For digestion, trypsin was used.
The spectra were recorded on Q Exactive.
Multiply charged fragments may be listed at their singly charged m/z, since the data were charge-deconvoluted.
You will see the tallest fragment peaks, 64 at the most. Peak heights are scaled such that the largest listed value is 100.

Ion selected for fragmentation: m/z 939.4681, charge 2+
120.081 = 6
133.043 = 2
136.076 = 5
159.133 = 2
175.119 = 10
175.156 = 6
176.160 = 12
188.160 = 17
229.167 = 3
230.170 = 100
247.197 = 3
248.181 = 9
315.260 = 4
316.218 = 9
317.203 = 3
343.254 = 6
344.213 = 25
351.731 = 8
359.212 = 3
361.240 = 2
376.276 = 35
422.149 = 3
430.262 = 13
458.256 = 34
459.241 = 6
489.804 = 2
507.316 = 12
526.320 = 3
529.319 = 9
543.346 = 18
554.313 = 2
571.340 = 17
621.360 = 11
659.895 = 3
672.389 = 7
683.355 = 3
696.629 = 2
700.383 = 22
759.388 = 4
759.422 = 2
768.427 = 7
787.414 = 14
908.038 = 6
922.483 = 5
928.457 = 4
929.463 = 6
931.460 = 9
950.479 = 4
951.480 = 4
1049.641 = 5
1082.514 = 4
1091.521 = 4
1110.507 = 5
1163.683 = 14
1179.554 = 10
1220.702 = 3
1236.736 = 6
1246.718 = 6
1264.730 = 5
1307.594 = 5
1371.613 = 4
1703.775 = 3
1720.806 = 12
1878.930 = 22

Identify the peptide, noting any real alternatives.
(tmt)-NNLESYC(cam)FNMK(tmt) (99%)

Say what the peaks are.
120.08 -> immonium F, 133.04 -> immonium C(cam), 136.08 -> immonium Y, 230.17 -> whole tag, 316.22 -> a1, 344.21 -> b1, 376.28 -> y1, 422.15 -> internal C(cam)FN, 430.26 -> a2, 458.26 -> b2, 507.32 -> y2, 543.35 -> a3, 554.31 -> b3-NH3, 571.34 -> b3, 621.36 -> y3, 672.39 -> a4, 683.36 -> b4-NH3, 700.38 -> b4, 759.42 -> a5, 768.43 -> y4, 787.41 -> b5, 922.48 -> a6, 928.46 -> y5, 950.48 -> b6, 951.48 -> b6 isotope, 1082.51 -> a7, 1091.52 -> y6, 1110.51 -> b7, 1307.59 -> y8, 1371.61 -> b9

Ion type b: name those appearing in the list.
b1, b2, b3, b4, b5, b6, b7 and b9.

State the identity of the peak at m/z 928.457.
m/z 928.457 represents y5, namely the last 5 residues (CFNMK), charge 1+.

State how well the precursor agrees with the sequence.
The error is 0.0 ppm relative to the theoretical m/z of 939.4681.